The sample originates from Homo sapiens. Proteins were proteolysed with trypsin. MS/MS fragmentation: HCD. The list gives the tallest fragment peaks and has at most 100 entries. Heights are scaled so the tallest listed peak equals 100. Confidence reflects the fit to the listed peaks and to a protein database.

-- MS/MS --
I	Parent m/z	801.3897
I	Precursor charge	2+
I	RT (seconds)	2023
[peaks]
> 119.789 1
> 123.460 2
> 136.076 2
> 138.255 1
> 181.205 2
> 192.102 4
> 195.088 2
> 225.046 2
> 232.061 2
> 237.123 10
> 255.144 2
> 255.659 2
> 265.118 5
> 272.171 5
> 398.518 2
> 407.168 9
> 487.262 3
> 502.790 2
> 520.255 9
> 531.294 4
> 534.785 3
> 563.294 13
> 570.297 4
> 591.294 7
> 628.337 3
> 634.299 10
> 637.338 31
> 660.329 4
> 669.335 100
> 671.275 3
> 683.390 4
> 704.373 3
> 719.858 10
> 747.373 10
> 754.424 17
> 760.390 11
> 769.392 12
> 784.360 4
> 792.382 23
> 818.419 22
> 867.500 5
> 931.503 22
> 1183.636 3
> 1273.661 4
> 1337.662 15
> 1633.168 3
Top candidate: YTPDGHLALM(+15.99)SQPR
Assignment confidence: high
Next best: none found
Formula: C69H108N20O22S; Precursor error: -1.2 ppm; Share of listed intensity explained: 85%; Bond coverage: 10 of 13; Protein: Succinyl-CoA:3-ketoacid coenzyme A transferase 2, mitochondrial (OXCT2, Q9BYC2); Residues: 174-187; Protein's organism: Homo sapiens; Observed mass: 1600.765 Da; Order taken from the database: P3-D4, S11-Q12, P13-R14
Fragment assignments: 136.08 -> immonium Y | 195.09 -> internal GH | 237.12 -> a2 | 255.14 -> y2-NH3 | 265.12 -> b2 | 272.17 -> y2 | 407.17 -> internal PDGH | 487.26 -> y4 | 531.29 -> y10-CH4SO++ | 534.79 -> y9++ | 563.29 -> y10++ | 570.30 -> y5-CH4SO | 634.30 -> y5 | 637.34 -> y12-CH4SO++ | 660.33 -> y12-H2O++ | 669.34 -> y12++ | 671.28 -> b6 | 719.86 -> y13++ | 747.37 -> y6 | 754.42 -> y7-CH4SO | 769.39 -> prec-CH4SO++ | 784.36 -> b7 | 792.38 -> prec-H2O++ | 818.42 -> y7 | 867.50 -> y8-CH4SO | 931.50 -> y8 | 1273.66 -> y12-CH4SO | 1337.66 -> y12